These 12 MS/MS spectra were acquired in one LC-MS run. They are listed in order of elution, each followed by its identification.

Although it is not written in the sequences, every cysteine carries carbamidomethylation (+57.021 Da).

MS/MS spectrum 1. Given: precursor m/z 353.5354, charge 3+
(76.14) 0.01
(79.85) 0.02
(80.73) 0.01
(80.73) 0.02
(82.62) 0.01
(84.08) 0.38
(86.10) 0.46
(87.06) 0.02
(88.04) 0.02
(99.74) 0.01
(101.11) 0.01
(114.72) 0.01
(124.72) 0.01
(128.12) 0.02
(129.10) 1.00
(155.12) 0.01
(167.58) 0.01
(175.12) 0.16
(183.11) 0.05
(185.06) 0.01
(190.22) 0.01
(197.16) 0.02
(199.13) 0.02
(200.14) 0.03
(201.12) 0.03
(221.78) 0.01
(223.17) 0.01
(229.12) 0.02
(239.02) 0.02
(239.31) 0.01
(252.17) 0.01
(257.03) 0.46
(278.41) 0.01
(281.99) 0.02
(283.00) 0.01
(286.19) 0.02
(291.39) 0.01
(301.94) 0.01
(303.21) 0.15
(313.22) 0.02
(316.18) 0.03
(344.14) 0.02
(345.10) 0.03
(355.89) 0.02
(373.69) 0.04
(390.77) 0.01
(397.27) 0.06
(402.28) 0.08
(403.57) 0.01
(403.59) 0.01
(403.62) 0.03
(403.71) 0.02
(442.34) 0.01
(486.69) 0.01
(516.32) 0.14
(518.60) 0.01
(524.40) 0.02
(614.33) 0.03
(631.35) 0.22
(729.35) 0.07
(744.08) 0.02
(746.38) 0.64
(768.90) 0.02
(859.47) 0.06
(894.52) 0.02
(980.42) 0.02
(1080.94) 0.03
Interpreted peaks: 84.08 imm K-NH3, 86.10 imm L/I, 87.06 imm N, 88.04 imm D, 101.11 imm K, 175.12 y1, 183.11 b2-NH3, 200.14 b2, 201.12 ID-CO internal, 229.12 ID internal, 286.19 y2-NH3, 303.21 y2, 313.22 b3, 316.18 y5²⁺, 344.14 IDD internal, 345.10 DDN internal, 373.69 y6²⁺, 402.28 y3, 516.32 y4, 614.33 y5-NH3, 631.35 y5, 729.35 y6-NH3, 746.38 y6, 859.47 y7
ID: AKIDDNVKR
Reliability: very strong, 98%
Close rivals: none close
Chemical formula: C44H79N15O15; Calculated monoisotopic mass: 1057.5880 Da

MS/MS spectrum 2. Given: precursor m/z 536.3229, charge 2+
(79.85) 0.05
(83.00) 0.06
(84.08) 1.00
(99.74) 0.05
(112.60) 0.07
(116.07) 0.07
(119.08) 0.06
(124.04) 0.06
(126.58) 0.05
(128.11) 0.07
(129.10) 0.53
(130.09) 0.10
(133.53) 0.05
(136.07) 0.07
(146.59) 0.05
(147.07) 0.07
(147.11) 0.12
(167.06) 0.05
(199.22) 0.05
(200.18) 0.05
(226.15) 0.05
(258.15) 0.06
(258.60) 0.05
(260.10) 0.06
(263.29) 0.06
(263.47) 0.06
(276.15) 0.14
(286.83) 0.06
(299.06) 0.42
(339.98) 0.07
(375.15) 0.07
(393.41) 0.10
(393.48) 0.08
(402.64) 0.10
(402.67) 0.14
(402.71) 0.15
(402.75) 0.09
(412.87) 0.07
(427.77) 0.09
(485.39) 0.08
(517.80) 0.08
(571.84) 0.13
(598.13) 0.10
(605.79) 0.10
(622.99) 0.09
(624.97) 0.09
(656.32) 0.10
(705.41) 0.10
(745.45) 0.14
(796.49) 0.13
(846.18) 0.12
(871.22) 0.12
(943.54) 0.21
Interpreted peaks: 84.08 imm K-NH3, 129.10 y1-H2O, 130.09 y1-NH3, 147.11 y1, 226.15 b2, 258.15 y2-H2O, 276.15 y2, 745.45 y6, 796.49 b7, 943.54 y8
ID: KPTLLKDEK
Reliability: very strong, 99%
Close rivals: none close
Chemical formula: C48H86N12O15; Calculated monoisotopic mass: 1070.6336 Da

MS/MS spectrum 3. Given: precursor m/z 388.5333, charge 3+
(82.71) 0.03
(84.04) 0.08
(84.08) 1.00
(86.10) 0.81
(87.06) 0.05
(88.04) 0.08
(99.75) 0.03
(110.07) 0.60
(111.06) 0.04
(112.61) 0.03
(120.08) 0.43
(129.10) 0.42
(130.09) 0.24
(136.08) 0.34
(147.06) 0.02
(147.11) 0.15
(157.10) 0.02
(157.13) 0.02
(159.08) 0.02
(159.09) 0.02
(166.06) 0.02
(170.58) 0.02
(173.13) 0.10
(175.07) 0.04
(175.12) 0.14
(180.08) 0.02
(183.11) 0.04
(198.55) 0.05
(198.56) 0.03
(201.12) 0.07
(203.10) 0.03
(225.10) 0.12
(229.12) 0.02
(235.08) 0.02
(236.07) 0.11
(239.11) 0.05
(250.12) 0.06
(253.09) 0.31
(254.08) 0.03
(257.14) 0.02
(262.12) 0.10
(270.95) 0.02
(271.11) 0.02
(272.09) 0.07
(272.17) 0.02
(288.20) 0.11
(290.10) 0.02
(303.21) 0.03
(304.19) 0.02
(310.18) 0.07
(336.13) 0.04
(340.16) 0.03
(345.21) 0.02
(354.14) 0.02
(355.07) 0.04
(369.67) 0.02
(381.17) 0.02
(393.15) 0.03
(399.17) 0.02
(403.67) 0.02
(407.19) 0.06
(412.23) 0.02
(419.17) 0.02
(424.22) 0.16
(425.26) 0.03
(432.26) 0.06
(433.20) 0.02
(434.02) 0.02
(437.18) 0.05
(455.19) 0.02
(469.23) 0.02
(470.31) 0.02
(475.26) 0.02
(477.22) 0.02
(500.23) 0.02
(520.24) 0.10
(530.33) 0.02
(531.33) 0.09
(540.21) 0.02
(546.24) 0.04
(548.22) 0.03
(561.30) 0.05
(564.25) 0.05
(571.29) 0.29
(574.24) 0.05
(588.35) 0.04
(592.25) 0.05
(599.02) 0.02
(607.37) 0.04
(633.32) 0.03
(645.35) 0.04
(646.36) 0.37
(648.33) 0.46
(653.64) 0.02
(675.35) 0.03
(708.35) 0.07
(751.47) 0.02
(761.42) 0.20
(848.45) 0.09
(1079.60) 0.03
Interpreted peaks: 84.04 imm E-H2O, 84.08 imm K-NH3, 86.10 imm L/I, 88.04 imm D, 129.10 y1-H2O, 130.09 y1-NH3, 147.11 y1, 201.12 a2, 229.12 b2, 272.09 DSS-H2O internal, 290.10 DSS internal, 303.21 y2, 432.26 y3, 561.30 y4, 648.33 y5, 761.42 y6, 848.45 y7
ID: LDSSLSEERK
Reliability: very strong, 99%
Close rivals: none close
Chemical formula: C47H82N14O20; Calculated monoisotopic mass: 1162.5830 Da; Organism: Schistosoma mansoni
Likely also present: DHTTHFNYK, charge 3, m/z 388.18; its peaks: 253.09 b2, 310.18 y2, 354.14 b3, 424.22 y3, 455.19 b4, 571.29 y4, 592.25 b5, 708.35 y5

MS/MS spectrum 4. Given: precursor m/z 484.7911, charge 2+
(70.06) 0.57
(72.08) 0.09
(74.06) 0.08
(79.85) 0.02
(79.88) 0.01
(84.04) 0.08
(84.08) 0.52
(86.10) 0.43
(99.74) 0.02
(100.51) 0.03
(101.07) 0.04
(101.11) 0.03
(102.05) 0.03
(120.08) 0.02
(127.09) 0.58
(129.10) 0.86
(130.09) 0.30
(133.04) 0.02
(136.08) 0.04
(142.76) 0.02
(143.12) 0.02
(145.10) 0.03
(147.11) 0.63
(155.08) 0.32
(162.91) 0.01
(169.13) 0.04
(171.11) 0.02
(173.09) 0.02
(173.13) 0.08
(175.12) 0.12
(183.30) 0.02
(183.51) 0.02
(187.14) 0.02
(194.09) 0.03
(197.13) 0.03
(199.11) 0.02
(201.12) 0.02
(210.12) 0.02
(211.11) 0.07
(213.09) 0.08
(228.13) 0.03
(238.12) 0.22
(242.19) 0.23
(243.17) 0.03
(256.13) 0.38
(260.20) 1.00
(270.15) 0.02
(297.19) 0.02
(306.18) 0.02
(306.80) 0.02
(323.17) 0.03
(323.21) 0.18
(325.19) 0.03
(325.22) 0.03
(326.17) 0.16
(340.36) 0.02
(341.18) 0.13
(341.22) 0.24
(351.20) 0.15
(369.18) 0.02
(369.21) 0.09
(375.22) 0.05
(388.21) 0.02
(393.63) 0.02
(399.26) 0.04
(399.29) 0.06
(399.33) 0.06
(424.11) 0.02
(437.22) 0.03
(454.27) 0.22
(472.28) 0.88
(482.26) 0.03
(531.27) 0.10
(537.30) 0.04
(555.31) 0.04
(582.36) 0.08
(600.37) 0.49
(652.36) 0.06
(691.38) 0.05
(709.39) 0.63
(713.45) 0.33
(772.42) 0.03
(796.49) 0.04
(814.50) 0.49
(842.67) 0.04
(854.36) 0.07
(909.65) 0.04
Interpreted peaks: 70.06 imm P, 74.06 imm T, 84.08 imm K-NH3, 86.10 imm L/I, 101.11 imm K, 127.09 a2, 129.10 y1-H2O, 130.09 y1-NH3, 147.11 y1, 155.08 b2, 171.11 PT-CO internal, 199.11 PT internal, 213.09 PD internal, 228.13 a3, 238.12 b3-H2O, 242.19 y2-H2O, 243.17 y2-NH3, 256.13 b3, 260.20 y2, 326.17 PDL internal, 341.18 KPD internal, 341.22 a4, 351.20 b4-H2O, 369.21 b4, 375.22 y3, 454.27 y4-H2O, 472.28 y4, 582.36 y5-H2O, 600.37 y5, 652.36 PTIKPD internal, 691.38 b7-H2O, 709.39 b7, 713.45 y6, 796.49 y7-H2O, 814.50 y7
ID: GPTIKPDLK
Reliability: very strong, 99%
Close rivals: none close
Chemical formula: C44H77N11O13; Calculated monoisotopic mass: 967.5702 Da

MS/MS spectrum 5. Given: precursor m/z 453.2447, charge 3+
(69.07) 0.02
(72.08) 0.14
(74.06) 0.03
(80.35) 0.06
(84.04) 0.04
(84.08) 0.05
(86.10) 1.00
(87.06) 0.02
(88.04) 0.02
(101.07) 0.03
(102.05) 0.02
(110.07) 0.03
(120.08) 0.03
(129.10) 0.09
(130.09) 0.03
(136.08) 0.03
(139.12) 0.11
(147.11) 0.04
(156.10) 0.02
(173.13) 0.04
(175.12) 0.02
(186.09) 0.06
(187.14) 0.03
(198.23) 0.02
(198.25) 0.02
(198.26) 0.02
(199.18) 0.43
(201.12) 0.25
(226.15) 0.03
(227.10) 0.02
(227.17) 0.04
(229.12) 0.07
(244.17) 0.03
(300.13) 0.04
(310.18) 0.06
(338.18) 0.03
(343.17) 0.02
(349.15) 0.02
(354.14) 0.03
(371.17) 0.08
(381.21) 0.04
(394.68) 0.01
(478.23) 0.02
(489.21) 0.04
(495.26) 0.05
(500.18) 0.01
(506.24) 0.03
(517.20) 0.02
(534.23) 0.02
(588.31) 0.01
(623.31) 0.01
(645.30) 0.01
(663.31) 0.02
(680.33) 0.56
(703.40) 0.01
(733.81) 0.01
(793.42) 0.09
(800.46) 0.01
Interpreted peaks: 72.08 imm V, 74.06 y1²⁺, 84.04 imm E-H2O, 84.08 imm K-NH3, 86.10 imm L/I, 88.04 a1, 102.05 imm E, 129.10 y1-H2O, 130.09 y1-NH3, 147.11 y1, 201.12 a2, 226.15 y2-H2O, 227.10 PE internal, 229.12 b2, 244.17 y2, 310.18 b3-H2O, 703.40 y6, 800.46 y7
ID: DIVETPETTKPK
Reliability: strong, 90%
Close rivals: none close
Chemical formula: C59H100N14O22; Calculated monoisotopic mass: 1356.7137 Da; Organism: Schistosoma mansoni
Likely also present: LIGQNAYK, charge 2, m/z 453.75; its peaks: 227.17 b2, 381.21 y3, 495.26 y4, 623.31 y5, 680.33 y6

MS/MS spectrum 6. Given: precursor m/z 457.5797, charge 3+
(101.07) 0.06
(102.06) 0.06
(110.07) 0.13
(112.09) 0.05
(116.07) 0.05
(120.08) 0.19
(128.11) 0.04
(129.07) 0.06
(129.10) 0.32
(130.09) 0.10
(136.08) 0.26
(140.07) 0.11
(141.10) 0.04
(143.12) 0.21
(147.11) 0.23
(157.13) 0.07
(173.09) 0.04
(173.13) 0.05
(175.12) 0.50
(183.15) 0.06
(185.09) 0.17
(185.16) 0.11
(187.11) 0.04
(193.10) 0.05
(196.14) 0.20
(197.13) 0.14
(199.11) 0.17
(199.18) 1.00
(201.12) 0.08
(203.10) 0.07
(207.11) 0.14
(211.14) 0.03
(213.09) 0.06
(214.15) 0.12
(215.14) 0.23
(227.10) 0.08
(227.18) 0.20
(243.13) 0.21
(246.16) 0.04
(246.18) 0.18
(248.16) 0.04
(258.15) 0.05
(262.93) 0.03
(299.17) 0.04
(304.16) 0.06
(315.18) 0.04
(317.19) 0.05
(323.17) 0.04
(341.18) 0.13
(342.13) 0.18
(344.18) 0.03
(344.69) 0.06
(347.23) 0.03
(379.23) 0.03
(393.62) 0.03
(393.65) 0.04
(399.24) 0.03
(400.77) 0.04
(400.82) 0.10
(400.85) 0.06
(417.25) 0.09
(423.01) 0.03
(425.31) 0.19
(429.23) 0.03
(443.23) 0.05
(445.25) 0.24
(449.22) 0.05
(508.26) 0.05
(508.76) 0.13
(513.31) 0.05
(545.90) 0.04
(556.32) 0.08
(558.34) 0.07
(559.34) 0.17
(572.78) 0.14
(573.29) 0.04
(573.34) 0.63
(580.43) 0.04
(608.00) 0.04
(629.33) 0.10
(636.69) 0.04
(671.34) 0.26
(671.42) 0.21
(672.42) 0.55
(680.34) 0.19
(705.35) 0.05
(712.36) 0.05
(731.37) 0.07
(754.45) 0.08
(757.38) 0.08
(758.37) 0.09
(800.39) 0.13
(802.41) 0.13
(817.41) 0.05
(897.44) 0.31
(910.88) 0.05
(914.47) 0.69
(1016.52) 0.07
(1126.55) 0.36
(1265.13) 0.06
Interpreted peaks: 102.06 imm E, 112.09 imm R-NH3, 175.12 y1, 199.18 a2, 227.18 b2, 304.16 y2, 342.13 PED internal, 344.18 LET internal, 344.69 y5²⁺, 399.24 IRE internal, 443.23 y3-NH3, 449.22 y7-NH3²⁺, 508.26 y8²⁺, 556.32 y4-NH3, 572.78 y9²⁺, 573.34 y4, 629.33 y10²⁺, 671.34 y5-NH3, 800.39 y6-NH3, 817.41 y6, 897.44 y7-NH3, 914.47 y7, 1126.55 y9-H2O
ID: ILETPEDIRER
Reliability: very strong, 99%
Close rivals: none close
Chemical formula: C58H99N17O21; Calculated monoisotopic mass: 1369.7201 Da; Organism: Schistosoma mansoni
Likely also present: QILIQAAR, charge 2, m/z 456.78; its peaks: 246.16 y2, 317.19 y3, 445.25 y4, 558.34 y5, 671.42 y6

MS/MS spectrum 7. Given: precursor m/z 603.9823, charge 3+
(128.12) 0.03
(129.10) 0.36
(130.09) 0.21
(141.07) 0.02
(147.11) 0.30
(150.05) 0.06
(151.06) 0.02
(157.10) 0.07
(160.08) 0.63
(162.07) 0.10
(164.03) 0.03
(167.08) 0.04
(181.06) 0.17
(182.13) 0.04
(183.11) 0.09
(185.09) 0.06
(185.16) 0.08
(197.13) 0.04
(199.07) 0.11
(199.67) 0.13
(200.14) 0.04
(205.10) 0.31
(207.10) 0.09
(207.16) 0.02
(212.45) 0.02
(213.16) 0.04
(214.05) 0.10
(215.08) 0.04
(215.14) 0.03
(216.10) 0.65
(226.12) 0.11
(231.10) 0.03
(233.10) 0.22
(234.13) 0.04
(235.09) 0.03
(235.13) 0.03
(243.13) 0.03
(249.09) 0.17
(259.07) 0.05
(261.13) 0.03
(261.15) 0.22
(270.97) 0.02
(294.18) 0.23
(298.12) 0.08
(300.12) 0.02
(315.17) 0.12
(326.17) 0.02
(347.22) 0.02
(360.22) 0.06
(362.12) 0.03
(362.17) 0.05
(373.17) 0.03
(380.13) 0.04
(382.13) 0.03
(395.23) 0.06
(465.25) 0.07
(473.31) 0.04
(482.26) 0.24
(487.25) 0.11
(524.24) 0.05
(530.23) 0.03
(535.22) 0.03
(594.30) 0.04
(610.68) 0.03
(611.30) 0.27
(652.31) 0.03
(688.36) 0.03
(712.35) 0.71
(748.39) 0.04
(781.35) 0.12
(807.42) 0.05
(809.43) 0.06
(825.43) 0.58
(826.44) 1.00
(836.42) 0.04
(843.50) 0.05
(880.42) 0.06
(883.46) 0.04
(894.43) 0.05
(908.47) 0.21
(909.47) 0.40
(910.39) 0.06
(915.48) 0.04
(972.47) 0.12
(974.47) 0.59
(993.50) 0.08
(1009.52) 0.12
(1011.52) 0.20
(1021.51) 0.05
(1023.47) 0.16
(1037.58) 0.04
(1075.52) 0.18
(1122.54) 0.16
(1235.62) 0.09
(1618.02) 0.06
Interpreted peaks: 129.10 y1-H2O, 130.09 y1-NH3, 147.11 y1, 199.07 b2-NH3, 216.10 b2, 261.15 y2, 315.17 b3, 360.22 y3, 473.31 y4, 748.39 y13²⁺, 843.50 y7, 1037.58 y9
ID: SQVLESEGHQIEIVNK
Reliability: very strong, 99%
Close rivals: none close
Chemical formula: C77H128N22O28; Calculated monoisotopic mass: 1808.9268 Da
Likely also present: MTM(ox)LTESTFK, charge 2, m/z 602.78; its peaks: 233.10 b2, 294.18 y2, 380.13 b3, 395.23 y3, 482.26 y4, 611.30 y5, 712.35 y6, 825.43 y7, 972.47 y8

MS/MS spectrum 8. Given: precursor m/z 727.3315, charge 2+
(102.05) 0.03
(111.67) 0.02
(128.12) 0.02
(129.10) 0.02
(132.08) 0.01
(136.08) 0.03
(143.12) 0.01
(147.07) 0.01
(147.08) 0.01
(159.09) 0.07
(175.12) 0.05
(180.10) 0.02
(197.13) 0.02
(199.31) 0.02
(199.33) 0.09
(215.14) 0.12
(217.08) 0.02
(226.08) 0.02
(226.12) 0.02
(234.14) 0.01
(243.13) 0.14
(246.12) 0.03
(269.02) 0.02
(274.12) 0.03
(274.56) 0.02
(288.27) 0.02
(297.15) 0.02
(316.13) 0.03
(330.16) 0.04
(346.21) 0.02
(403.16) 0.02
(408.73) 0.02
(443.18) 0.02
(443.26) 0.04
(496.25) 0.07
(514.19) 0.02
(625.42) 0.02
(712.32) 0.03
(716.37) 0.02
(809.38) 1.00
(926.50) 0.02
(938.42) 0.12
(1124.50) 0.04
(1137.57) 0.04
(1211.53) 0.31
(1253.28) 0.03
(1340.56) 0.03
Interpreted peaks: 102.05 imm E, 136.08 imm Y, 159.09 imm W, 175.12 y1, 215.14 a2, 217.08 ES internal, 243.13 b2, 246.12 SW-CO internal, 274.12 SW internal, 316.13 WE internal, 330.16 b3, 403.16 ESW internal, 443.18 EPSE internal, 496.25 y4, 712.32 y6, 809.38 y7, 938.42 y8, 1124.50 y9, 1211.53 y10
ID: IESWEPSEYSAR
Reliability: very strong, 99%
Close rivals: none close
Chemical formula: C64H92N16O23; Calculated monoisotopic mass: 1452.6521 Da; Organism: Schistosoma mansoni

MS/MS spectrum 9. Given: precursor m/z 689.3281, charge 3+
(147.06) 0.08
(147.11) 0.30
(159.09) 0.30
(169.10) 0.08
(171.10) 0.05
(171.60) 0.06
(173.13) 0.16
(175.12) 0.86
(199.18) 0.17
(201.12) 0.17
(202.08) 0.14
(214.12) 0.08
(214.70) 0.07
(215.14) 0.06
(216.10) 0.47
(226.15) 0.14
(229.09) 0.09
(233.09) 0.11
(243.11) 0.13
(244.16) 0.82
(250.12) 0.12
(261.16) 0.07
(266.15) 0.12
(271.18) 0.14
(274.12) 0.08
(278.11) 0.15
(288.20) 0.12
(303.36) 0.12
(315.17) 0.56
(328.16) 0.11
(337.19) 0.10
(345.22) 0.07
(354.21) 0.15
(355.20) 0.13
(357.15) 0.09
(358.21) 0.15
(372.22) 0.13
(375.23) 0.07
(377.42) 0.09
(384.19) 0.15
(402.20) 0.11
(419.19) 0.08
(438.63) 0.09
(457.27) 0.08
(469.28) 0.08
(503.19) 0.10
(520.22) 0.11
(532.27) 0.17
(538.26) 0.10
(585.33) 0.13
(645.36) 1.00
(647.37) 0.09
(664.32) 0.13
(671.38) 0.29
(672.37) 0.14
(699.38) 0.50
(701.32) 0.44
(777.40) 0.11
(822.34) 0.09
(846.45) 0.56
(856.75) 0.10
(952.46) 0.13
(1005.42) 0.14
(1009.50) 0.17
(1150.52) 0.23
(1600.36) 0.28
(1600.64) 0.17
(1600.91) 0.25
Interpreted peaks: 147.11 y1, 226.15 y2-H2O, 244.16 y2, 250.12 a2, 266.15 PPA internal, 278.11 b2, 328.16 NNV internal, 337.19 PPAA internal, 354.21 y3-H2O, 355.20 y3-NH3, 357.15 NQN internal, 372.22 y3, 503.19 b4-NH3, 520.22 b4, 538.26 PPAASN internal, 585.33 y5, 699.38 y6, 846.45 y7, 1009.50 y8
ID: YNQNPPAASNYFNNVQPK
Reliability: very strong, 99%
Close rivals: none close
Chemical formula: C92H132N26O29; Calculated monoisotopic mass: 2064.9654 Da

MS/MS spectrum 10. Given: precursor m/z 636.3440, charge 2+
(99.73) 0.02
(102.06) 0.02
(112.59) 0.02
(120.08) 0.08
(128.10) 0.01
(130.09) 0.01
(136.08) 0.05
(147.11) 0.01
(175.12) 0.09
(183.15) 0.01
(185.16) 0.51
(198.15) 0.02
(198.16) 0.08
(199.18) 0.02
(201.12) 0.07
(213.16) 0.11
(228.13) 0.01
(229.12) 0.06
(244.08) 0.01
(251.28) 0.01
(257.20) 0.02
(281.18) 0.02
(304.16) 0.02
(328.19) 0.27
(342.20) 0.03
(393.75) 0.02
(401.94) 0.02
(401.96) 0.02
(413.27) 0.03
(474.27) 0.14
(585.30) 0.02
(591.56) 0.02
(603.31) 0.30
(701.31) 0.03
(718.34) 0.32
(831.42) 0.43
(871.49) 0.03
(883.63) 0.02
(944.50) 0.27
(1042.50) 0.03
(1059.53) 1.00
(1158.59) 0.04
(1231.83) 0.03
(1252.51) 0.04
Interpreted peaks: 102.06 imm E, 175.12 y1, 185.16 a2, 201.12 DL-CO internal, 213.16 b2, 229.12 DL internal, 304.16 y2, 328.19 b3, 342.20 DLL internal, 474.27 y4, 585.30 y5-H2O, 603.31 y5, 701.31 y6-NH3, 718.34 y6, 831.42 y7, 944.50 y8, 1042.50 y9-NH3, 1059.53 y9, 1158.59 y10
ID: LVDLLDEGLER
Reliability: very strong, 99%
Close rivals: none close
Chemical formula: C55H94N14O20; Calculated monoisotopic mass: 1270.6769 Da; Organism: Schistosoma mansoni

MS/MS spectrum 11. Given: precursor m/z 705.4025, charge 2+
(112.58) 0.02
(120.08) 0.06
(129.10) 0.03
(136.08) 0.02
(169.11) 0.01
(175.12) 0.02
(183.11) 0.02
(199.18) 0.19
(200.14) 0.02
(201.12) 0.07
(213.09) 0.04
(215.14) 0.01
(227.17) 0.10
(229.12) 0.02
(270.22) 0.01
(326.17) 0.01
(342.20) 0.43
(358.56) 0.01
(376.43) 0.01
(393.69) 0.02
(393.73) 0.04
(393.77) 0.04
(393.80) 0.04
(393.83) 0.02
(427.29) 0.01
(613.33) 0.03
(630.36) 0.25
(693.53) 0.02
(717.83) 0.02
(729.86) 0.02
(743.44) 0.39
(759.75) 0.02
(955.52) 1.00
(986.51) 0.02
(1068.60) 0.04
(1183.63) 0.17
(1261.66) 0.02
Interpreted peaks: 175.12 y1, 199.18 a2, 201.12 ID-CO internal, 213.09 PD internal, 215.14 IT internal, 227.17 b2, 229.12 ID internal, 326.17 DIP internal, 342.20 b3, 613.33 y6-NH3, 630.36 y6, 743.44 y7, 955.52 y9, 1068.60 y10, 1183.63 y11
ID: IIDIPDIPITSGR
Reliability: very strong, 99%
Close rivals: none close
Chemical formula: C63H108N16O20; Calculated monoisotopic mass: 1408.7926 Da; Organism: Schistosoma mansoni

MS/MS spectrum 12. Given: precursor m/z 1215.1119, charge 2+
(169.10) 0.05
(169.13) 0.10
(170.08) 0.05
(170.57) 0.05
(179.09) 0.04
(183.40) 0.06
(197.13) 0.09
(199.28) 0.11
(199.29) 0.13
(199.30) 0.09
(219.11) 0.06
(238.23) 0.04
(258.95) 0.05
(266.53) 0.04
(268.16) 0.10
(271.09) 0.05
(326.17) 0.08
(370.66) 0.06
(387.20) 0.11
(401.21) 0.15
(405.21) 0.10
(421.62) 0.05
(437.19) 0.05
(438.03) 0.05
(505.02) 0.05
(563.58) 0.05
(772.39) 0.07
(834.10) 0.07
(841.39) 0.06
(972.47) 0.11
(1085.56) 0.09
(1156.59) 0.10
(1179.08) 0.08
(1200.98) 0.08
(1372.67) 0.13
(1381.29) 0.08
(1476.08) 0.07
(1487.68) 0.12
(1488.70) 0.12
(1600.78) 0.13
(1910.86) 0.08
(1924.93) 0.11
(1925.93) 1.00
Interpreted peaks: 169.10 b2-H2O, 169.13 PV-CO internal, 197.13 PV internal, 219.11 FA internal, 268.16 b3-H2O, 326.17 PVE internal, 401.21 y3, 405.21 SVFA internal, 772.39 y7, 972.47 y9, 1085.56 y10, 1156.59 y11, 1372.67 y13, 1487.68 y14, 1488.70 y14 iso1, 1600.78 y15, 1925.93 y18
ID: VSVFAPVELDSEALAETAAQPER
Reliability: strong, 90%
Close rivals: none close
Chemical formula: C106H169N27O38; Calculated monoisotopic mass: 2428.2122 Da

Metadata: The sample was obtained from Schistosoma mansoni. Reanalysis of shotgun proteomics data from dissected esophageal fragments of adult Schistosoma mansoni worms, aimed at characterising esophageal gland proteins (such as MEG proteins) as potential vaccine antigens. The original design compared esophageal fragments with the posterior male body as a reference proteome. The protease here was trypsin. Data were collected on Q Exactive HF.